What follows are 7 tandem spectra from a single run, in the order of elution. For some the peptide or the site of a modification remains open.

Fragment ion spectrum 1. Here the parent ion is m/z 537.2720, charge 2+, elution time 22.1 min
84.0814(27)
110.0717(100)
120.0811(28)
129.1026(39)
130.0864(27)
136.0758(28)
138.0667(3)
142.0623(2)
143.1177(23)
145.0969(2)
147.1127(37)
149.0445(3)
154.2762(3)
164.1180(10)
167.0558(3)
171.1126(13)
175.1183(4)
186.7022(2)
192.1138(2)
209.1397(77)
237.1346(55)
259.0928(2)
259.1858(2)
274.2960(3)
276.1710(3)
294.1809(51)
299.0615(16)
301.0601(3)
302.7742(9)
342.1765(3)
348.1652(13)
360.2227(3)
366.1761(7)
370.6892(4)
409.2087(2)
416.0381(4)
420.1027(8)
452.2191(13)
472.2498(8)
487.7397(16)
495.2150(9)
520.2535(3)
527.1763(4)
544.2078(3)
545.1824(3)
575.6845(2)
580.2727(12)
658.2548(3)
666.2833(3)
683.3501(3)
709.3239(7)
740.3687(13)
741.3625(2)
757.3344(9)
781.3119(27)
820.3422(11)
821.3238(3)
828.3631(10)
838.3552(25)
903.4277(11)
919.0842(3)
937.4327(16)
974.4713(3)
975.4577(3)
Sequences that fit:
- VAYGH[Carbamidomethyl]ENVK | uncertain
- VAYGHE[Carbamidomethyl]NVK | outside chance
Same sequence; the site is what is uncertain.
Peak labels, assuming the first: K-NH3 immonium (84.08), H immonium (110.07), y1-H2O (129.10), y1-NH3 (130.09), Y immonium (136.08), a2 (143.12), y1 (147.11), b2 (171.11), y5^2 (342.18), y3 (360.22), y6^2 (370.69), y7^2 (452.22), y8^2 (487.74), y5 (683.35), y6 (740.37), b7 (828.36), y7 (903.43), y8 (974.47)

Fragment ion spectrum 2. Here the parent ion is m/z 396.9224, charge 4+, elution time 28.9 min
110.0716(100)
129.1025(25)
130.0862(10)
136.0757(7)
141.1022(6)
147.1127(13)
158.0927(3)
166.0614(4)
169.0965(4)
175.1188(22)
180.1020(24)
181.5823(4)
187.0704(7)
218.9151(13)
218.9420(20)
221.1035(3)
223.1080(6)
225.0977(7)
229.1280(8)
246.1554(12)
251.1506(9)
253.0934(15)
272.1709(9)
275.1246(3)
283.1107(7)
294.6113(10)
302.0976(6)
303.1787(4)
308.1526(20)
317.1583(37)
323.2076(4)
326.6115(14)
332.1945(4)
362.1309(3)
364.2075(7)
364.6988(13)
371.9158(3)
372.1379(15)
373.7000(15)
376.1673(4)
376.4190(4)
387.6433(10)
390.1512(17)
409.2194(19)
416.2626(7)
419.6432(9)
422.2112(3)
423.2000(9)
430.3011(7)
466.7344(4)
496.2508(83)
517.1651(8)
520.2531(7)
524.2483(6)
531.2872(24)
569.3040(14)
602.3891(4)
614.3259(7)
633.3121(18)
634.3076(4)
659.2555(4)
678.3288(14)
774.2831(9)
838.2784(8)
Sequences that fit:
- DHHM[Oxidation]DADIHSYAR isolated at M+1 | secure
Formula: C65H94N22O23S | From protein: Titin (sls, Q9I7U4) | Order not fixed by the main ion series: D1-H2
Peak labels: H immonium (110.07), Y immonium (136.08), y1-NH3 (158.09), y1 (175.12), int. DA (187.07), a2 (225.10), y2-NH3 (229.13), y2 (246.16), int. IH (251.15), b2 (253.09), int. HH (275.12), int. DAD (302.10), y5-H2O^2 (308.15), y5^2 (317.16), b5^2 (326.61), b6^2 (362.13), y6-H2O^2 (364.70), b3-H2O (372.14), y6^2 (373.70), b3 (390.15), y3 (409.22), b7^2 (419.64), y7-H2O^2 (422.21), y8^2 (466.73), y4 (496.25), y9^2 (524.25), y5 (633.31), b6-CH4SO (659.26), b7-CH4SO (774.28), b7 (838.28)

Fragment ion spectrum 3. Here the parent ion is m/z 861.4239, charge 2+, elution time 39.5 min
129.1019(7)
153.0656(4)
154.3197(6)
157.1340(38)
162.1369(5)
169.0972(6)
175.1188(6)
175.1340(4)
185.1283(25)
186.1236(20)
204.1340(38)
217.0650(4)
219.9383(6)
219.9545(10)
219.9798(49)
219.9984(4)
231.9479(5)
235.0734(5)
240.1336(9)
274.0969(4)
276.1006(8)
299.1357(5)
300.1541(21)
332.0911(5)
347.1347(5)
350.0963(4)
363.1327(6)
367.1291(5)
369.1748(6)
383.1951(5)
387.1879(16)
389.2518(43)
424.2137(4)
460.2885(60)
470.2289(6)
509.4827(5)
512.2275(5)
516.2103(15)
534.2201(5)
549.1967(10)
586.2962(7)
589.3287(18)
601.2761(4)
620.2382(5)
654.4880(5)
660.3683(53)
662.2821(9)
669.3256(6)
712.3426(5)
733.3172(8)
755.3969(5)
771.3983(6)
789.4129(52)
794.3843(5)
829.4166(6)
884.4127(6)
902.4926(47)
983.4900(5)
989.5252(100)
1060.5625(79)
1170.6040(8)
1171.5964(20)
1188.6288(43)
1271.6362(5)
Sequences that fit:
- ALDSM[Oxidation]QASLEAEAK[Carbamidomethyl]GK | favoured
Peak labels: y1-H2O (129.10), a2 (157.13), b2 (185.13), y2-H2O (186.12), y2 (204.13), int. SM[Oxidation]-H2O (217.07), int. SM[Oxidation] (235.07), int. M[Oxidation]Q (276.10), b3 (300.15), int. SM[Oxidation]Q (363.13), b4-H2O (369.17), b4 (387.19), y3 (389.25), y4 (460.29), b5-H2O (516.21), b5 (534.22), y11-NH3^2 (586.30), y5 (589.33), y6 (660.37), b6 (662.28), b7 (733.32), y7-H2O (771.40), y7 (789.41), p-CH4SO^2 (829.42), y8 (902.49), y9 (989.53), y10 (1060.56), y11-H2O (1170.60), y11-NH3 (1171.60), y11 (1188.63)

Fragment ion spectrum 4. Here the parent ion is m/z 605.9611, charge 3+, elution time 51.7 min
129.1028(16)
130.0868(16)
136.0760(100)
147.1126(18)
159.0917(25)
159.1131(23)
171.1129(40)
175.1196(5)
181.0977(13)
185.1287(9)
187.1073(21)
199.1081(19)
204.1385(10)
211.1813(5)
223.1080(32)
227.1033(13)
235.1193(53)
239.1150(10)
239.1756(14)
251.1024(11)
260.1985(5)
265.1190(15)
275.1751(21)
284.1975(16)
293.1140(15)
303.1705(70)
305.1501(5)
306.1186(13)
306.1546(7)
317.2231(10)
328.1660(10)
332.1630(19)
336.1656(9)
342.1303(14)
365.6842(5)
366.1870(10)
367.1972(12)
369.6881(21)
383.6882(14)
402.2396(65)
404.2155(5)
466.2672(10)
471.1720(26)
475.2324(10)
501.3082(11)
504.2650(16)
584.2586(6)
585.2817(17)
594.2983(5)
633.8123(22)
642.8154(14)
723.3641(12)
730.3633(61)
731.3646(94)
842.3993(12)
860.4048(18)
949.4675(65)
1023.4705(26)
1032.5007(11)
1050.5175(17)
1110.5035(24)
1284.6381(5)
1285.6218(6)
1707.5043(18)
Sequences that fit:
- PTFWPHTPEEQVGYK | secure
Formula: C86H118N20O24 | From protein: ATP synthase subunit d, mitochondrial (ATPsynD, Q24251) | Order not fixed by the main ion series: P1-T2, F3-W4, P8-E9, E10-Q11, G13-Y14
Peak labels: y1-H2O (129.10), y1-NH3 (130.09), Y immonium (136.08), y1 (147.11), W immonium (159.09), a2 (171.11), b2-H2O (181.10), b2 (199.11), b3-H2O (328.17), int. PHT (336.17), y3 (367.20), b6^2 (383.69), y4 (466.27), y8^2 (475.23), y10-H2O^2 (585.28), y10^2 (594.30), y11-H2O^2 (633.81), y11^2 (642.82), y6 (723.36), y8 (949.47), y9-H2O (1032.50), y9 (1050.52), y11 (1284.64)

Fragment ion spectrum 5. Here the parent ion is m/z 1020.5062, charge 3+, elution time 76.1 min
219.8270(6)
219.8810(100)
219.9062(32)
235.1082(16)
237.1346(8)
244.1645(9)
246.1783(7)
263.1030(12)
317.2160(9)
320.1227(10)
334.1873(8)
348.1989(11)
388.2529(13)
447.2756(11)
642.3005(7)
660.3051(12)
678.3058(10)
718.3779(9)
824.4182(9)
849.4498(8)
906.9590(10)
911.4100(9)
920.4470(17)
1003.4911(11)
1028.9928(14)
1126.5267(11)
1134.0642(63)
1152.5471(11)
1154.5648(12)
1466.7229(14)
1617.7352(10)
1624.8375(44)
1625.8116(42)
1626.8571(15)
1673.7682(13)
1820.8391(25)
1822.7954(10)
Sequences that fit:
- DFGSTLGIPLHVFGPETHMTAIC[Carbamidomethyl]GMALGK isolated at M+2 | probable
Formula: C136H213N35O39S3 | Order not fixed by the main ion series: D1-F2, S4-G7, P9-L10, H11-V12, G14-H18, M19-M25, L27-K29
Peak labels: a2 (235.11), b2 (263.10), y3 (317.22), b3 (320.12), int. PLH (348.20), y4 (388.25), b7-H2O (660.31), b7 (678.31), y10-H2O (1003.49), y19^2 (1028.99), y21^2 (1134.06), y11 (1152.55), y16 (1673.77), y17 (1820.84)

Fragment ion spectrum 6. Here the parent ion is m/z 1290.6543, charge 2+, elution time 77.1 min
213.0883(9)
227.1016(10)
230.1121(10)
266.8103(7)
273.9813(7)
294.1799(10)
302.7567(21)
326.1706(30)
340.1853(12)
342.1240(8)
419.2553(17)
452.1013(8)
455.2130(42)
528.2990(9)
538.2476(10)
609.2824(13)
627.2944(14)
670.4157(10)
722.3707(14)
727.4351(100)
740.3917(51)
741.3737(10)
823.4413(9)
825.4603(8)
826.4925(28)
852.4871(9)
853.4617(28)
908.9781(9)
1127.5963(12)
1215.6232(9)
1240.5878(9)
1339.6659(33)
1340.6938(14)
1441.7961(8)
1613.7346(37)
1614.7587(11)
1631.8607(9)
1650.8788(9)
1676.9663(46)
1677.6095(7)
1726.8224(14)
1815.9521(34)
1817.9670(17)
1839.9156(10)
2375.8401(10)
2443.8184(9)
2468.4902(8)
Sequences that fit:
- IPDLETALLNC[Carbamidomethyl]PDADDVPELLQK isolated at M+1 | probable
Formula: C112H183N27O40S | From protein: 3-hydroxyisobutyryl-CoA hydrolase, mitochondrial (Hibch, Q86BP1) | Order not fixed by the main ion series: I1-D3, L4-A7, N10-C11, P12-D13, A14-D16, P18-K23
Peak labels: int. PD (213.09), int. PE (227.10), b3 (326.17), int. PEL (340.19), int. PDLE (455.21), int. PDLETA (627.29), b7-H2O (722.37), y6 (727.44), b7 (740.39), y7 (826.49), b8 (853.46), y10 (1127.60), y12 (1339.67), y14 (1613.73), y15 (1726.82), y16 (1839.92)

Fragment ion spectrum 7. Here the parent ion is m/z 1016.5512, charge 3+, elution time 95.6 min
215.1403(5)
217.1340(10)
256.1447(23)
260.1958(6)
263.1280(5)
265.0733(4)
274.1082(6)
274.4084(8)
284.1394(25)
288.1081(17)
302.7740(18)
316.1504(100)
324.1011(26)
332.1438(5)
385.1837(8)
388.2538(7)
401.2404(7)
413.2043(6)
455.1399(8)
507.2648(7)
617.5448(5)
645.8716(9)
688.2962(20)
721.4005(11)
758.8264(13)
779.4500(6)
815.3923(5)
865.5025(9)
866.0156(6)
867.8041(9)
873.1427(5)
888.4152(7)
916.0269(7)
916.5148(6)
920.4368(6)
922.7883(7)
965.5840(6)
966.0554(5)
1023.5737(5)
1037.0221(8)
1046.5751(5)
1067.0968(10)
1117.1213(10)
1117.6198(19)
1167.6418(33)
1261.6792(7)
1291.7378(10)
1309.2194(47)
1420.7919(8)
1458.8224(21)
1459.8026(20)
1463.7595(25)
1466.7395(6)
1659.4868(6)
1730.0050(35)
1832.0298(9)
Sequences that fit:
- SIDIPWTTSDVTPLVEIYRQVMLQLK isolated at M+2 | probable
Formula: C139H225N33O41S | From protein: Fat-body protein 1 (Fbp1, Q04691) | Order not fixed by the main ion series: S1-D3, P5-W6, T8-V11, P13-V15, I17-L23, L25-K26
Peak labels: y2 (260.20), b3 (316.15), int. PWT (385.18), y3 (388.25), int. DVTP (413.20), int. PWTTSD (688.30), y14^2 (865.50), y15^2 (916.03), y19^2 (1117.12), y19^2 13C (1117.62), y20^2 (1167.64), y10 (1291.74), y22^2 (1309.22), y11 (1420.79), y14 (1730.01)

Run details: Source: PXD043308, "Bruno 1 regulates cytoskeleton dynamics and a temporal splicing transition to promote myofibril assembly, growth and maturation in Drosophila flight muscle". Organism of origin: Drosophila melanogaster. The study examines how the CELF family RNA-binding protein Bruno 1 (Bru1) controls myofibril assembly, growth and maturation and a developmental splicing transition in Drosophila indirect flight muscle. Whole-proteome label-free mass spectrometry compared control (w1118) and bru1 mutant (bru1M2) flight muscle at 72 h after puparium formation and in 1-day adults, with 4 biological replicates per genotype, alongside mRNA-Seq. Enzymatic digestion was performed using trypsin. Spectra from Q Exactive HF, fragmentation method HCD.